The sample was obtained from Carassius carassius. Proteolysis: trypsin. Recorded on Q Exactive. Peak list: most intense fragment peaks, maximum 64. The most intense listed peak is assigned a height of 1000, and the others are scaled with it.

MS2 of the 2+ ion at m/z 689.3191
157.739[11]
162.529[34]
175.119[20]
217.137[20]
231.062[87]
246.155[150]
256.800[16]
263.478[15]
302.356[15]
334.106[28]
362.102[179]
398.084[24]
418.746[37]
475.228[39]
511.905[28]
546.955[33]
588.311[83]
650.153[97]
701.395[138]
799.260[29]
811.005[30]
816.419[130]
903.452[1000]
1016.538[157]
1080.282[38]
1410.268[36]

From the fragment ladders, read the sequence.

The uncharged mass of the precursor at m/z 689.3191 (2+) is 1376.624 Da.

y series read C-terminus first; origin at water plus a proton (19.018):
y1 175.119: +156.101 = R
y2 246.155: +71.036 = A
y4 475.228: +229.073 = perhaps D + N (order unknown)
y5 588.311: +113.083 = L/I
y6 701.395: +113.084 = L/I
y7 816.419: +115.024 = D
y8 903.452: +87.033 = S
y9 1016.538: +113.086 = L/I
Last y ion to MH+: 361.09 = an unread stretch

Take a proton (1.007) as the start and read the b series from the N-terminus:
b2 231.062: +230.055 = tentatively D + D
b3 362.102: +131.040 = M

Putting the steps together: <gap 230.055>MLSDLL<gap 229.073>AR. This is not a full sequence. Mass does not tell L from I, so L stands for either.

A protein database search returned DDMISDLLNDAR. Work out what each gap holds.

Gap 230.055 -> DD (230.054)
Gap 229.073 -> ND (229.070)
Calculated mass 1376.624 Da; observed 1376.624 Da.

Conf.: 99%
Peak identities: y8 = 903.452, b3 = 362.102, y9 = 1016.538, y2 = 246.155, y6 = 701.395, y7 = 816.419, b2 = 231.062, y5 = 588.311, y4 = 475.228, a3 = 334.106, y1 = 175.119